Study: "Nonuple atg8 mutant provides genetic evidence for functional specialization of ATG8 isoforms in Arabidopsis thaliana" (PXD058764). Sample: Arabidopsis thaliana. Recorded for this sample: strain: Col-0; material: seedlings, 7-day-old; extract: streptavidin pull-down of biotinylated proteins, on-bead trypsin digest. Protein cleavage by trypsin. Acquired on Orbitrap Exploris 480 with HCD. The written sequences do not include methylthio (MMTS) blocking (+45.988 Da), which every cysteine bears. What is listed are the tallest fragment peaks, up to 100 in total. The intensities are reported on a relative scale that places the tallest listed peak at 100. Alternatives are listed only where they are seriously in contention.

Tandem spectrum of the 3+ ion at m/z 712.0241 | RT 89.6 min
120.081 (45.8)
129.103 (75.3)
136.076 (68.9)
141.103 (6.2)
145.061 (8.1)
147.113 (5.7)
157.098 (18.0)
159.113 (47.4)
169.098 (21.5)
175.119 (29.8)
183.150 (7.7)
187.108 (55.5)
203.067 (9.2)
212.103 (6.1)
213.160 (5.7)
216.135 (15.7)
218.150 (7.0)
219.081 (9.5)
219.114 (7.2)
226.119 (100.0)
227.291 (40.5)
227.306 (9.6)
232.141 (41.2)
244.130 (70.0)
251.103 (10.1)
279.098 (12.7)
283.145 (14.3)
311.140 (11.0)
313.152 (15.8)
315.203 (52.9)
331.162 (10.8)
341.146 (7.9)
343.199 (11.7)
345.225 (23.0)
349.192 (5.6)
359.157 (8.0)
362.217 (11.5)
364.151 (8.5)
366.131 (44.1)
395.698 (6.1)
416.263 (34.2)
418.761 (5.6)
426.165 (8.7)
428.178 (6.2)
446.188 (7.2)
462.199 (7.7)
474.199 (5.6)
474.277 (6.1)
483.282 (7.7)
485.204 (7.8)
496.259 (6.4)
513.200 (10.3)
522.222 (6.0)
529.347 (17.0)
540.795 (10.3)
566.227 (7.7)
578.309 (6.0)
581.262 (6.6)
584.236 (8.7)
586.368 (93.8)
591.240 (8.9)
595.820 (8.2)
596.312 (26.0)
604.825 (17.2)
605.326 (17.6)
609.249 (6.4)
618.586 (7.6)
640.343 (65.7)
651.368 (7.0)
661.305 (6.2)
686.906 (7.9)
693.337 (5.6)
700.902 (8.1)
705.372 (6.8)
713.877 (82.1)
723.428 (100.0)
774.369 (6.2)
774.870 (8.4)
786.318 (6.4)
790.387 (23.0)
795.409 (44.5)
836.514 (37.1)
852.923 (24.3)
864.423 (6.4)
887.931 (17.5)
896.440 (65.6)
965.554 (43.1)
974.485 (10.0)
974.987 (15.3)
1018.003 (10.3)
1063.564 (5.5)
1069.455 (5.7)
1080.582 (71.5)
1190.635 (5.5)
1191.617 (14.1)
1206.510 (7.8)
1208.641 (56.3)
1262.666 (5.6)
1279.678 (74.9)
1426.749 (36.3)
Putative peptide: VSGVSDYFAQDELHGLAIGR
Confidence: 0.99
Mods: none
Precursor mass error: +0.7 ppm
Bonds covered: 19 of 19
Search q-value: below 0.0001
Observed mass: 2133.050 Da
Termini: one end was not made by the enzyme
Order not shown by the fragments: none
Annotated peaks:
  175.119 y1
  232.141 y2
  345.225 y3
  416.263 y4
  529.347 y5
  586.368 y6
  723.428 y7
  362.217 y7²⁺
  836.514 y8
  418.761 y8²⁺
  965.554 y9
  483.282 y9²⁺
  1080.582 y10
  540.795 y10²⁺
  1208.641 y11
  604.825 y11²⁺
  1279.678 y12
  640.343 y12²⁺
  1426.749 y13
  713.877 y13²⁺
  795.409 y14²⁺
  852.923 y15²⁺
  896.440 y16²⁺
  974.485 y18²⁺
  1018.003 y19²⁺
  187.108 b2
  244.130 b3
  343.199 b4
  474.277 y9-H2O²⁺
  1063.564 y10-NH3
  1190.635 y11-H2O
  1191.617 y11-NH3
  595.820 y11-H2O²⁺
  596.312 y11-NH3²⁺
  887.931 y16-NH3²⁺
  169.098 b2-H2O
  226.119 b3-H2O
  159.113 a2
  216.135 a3
  315.203 a4
  129.103 int. GV-CO
  145.061 int. SG
  157.098 int. GV
  203.067 int. SD
  219.114 int. FA
  251.103 int. DY-CO
  279.098 int. DY
  283.145 int. YF-CO
  311.140 int. YF
  331.162 int. SGVS
  359.157 int. GVSD
  366.131 int. SDY
  426.165 int. DYF
  462.199 int. FAQD
  513.200 int. SDYF
  120.081 imm. F
  136.076 imm. Y
  605.326 y11²⁺ isotope
  974.987 y18²⁺ isotope